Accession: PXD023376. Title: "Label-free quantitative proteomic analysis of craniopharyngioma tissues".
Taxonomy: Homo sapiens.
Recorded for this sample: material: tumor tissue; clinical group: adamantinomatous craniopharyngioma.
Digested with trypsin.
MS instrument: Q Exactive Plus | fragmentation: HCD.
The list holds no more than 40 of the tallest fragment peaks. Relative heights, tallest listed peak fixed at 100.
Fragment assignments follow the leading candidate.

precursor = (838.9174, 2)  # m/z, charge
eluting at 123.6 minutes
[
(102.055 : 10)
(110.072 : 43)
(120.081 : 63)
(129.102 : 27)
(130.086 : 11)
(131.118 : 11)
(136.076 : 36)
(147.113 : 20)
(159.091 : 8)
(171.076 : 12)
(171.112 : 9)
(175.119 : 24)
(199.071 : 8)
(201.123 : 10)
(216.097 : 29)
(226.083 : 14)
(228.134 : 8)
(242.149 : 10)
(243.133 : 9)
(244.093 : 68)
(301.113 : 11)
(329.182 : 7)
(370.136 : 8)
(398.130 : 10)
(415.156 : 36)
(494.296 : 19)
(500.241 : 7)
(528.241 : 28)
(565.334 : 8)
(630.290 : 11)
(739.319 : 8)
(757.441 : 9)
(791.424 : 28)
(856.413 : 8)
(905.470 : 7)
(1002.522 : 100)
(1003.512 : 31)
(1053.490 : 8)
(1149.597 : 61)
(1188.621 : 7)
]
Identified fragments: y1 at 147.113; y4 at 494.296; y5 at 565.334; y7 at 791.424; y8 at 905.470; y9 at 1002.522; y10 at 1149.597; b2 at 244.093; b3 at 301.113; b4 at 415.156; b5 at 528.241; y1-H2O at 129.102; y1-NH3 at 130.086; b2-H2O at 226.083; b4-NH3 at 398.130; a2 at 216.097; int. NI at 228.134; Imm-E at 102.055; Imm-F at 120.081
Proposed peptide: NEGNIFPNPEATFVK
Probability: 0.99
Molecular formula: C76H113N19O24
Mass error: -0.2 ppm
Matched intensity: 66%
From protein: FACT complex subunit SPT16 (SUPT16H, Q9Y5B9)
Observed mass: 1675.820 Da
Residues the ladder does not order: N1-E2, P9-E10, T12-V14